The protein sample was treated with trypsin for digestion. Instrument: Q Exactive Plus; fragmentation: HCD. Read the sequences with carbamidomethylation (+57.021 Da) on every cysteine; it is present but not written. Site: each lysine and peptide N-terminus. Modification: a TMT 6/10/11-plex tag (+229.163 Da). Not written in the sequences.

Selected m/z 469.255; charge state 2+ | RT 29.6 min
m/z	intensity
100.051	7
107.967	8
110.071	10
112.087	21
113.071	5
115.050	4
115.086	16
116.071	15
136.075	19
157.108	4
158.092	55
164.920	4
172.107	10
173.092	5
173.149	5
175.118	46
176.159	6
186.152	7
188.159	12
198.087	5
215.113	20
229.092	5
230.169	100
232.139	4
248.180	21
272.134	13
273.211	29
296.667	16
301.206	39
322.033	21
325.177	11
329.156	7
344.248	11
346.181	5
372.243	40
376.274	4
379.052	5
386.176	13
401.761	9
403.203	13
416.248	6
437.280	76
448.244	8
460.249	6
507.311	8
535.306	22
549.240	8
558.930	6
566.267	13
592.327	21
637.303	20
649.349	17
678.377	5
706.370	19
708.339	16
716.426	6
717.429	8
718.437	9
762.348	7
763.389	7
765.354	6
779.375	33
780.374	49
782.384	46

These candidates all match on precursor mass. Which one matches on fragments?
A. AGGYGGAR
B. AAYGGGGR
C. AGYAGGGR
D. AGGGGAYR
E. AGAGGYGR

Best fit: B
b and y ions that find a matching peak: 4 for A, 13 for B, 9 for C, 4 for D and 6 for E.

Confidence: 99%
Peak annotations: 112.087 = Imm-R-17; 115.050 = internal-GG; 136.075 = Imm-Y; 157.108 = y1-18; 158.092 = y1-17; 175.118 = y1; 215.113 = y2-17; 229.092 = internal-GGGG; 230.169 = intact tag; 232.139 = y2; 272.134 = y3-17; 273.211 = a1; 301.206 = b1; 329.156 = y4-17; 344.248 = a2; 346.181 = y4; 372.243 = b2; 386.176 = y5-17; 403.203 = y5; 460.249 = precursor-18^2; 507.311 = a3; 535.306 = b3; 549.240 = y6-17; 566.267 = y6; 592.327 = b4; 637.303 = y7; 649.349 = b5; 678.377 = a6; 706.370 = b6; 763.389 = b7